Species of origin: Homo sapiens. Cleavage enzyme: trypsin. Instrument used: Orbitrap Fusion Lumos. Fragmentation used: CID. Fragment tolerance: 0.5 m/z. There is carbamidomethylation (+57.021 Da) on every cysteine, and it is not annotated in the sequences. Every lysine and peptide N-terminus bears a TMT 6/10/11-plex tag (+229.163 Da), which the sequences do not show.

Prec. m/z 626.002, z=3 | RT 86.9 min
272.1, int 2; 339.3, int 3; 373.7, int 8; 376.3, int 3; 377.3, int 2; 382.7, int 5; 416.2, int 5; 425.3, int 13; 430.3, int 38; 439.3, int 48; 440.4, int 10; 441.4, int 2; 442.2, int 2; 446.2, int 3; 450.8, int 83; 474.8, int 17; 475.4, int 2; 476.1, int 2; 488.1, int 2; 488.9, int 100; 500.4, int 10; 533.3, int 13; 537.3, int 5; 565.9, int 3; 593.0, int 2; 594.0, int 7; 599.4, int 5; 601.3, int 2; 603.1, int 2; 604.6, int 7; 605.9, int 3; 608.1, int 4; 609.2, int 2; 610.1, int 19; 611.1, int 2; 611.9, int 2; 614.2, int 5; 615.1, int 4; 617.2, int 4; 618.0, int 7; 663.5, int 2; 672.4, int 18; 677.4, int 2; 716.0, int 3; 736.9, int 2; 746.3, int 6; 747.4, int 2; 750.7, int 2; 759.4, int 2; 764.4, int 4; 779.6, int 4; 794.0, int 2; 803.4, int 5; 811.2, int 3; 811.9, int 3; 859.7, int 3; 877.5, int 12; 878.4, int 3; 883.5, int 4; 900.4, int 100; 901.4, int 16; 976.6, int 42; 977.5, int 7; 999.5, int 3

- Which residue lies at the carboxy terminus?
  R (arginine).

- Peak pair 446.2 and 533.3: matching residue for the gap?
  For a gap of 87.1, the match is serine (S), with residue mass 87.0.

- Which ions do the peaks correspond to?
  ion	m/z
y2	272.1
y4	446.2
y5	533.3
y8	803.4
y9	900.4
y9²⁺	450.8
y10	999.5
y10²⁺	500.4
b3	677.4
b4	764.4
b4²⁺	382.7
b5	877.5
b5²⁺	439.3
b6	976.6
b6²⁺	488.9
b7²⁺	537.3
b8²⁺	565.9
b10²⁺	672.4
b11²⁺	716.0
b12²⁺	759.4
b5 iso1	878.4
y9 iso1	901.4
b6 iso1	977.5

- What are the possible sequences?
  HYFSIVPGNVSSSPR - 99%